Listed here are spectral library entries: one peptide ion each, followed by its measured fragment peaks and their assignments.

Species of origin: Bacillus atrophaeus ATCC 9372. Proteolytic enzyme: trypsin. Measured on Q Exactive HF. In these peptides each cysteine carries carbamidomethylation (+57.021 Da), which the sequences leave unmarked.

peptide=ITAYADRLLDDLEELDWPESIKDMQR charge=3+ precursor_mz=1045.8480
[
215.139 = 6 [b2]
227.103 = 5 [internal-PE]
268.165 = 5 [b3-H2O]
303.424 = 4
434.216 = 16 [y3]
439.229 = 4 [y7²⁺]
487.203 = 4 [internal-DLEE]
549.243 = 8 [y4]
552.278 = 46 [y9²⁺]
624.310 = 10 [b11²⁺]
636.804 = 12 [y10-NH3²⁺]
645.315 = 29 [y10²⁺]
677.337 = 12 [y5]
703.325 = 6
717.372 = 10
745.370 = 8 [b13²⁺]
759.368 = 4 [y12²⁺]
760.379 = 4
790.428 = 6 [y6]
809.897 = 6 [b14²⁺]
823.885 = 5 [y13²⁺]
877.453 = 12 [y7]
878.441 = 8
893.410 = 6
924.443 = 4
945.466 = 4
1002.975 = 5
1003.456 = 4
1006.486 = 10 [y8]
1017.563 = 13 [b9]
1018.552 = 8
1030.859 = 4
1037.016 = 5
1039.842 = 5 [prec-H2O³⁺]
1040.509 = 5
1040.822 = 5
1047.533 = 18
1103.548 = 100 [y9]
1132.602 = 15 [b10]
1133.592 = 7
1134.542 = 4
1207.594 = 4
1247.628 = 15 [b11]
1248.615 = 11
1261.072 = 4
1289.623 = 18 [y10]
1290.644 = 12
1291.614 = 5
1297.650 = 4
1352.155 = 5
1360.676 = 12 [b12]
1362.643 = 4
1404.662 = 20 [y11]
1406.648 = 7
1489.724 = 10 [b13]
1517.703 = 5
1518.737 = 5
1618.770 = 10 [b14]
1619.797 = 12
1632.772 = 4
1731.858 = 4 [b15]
1846.913 = 41 [b16]
1848.881 = 24
2032.975 = 13 [b17]
]
Probability correct: 0.99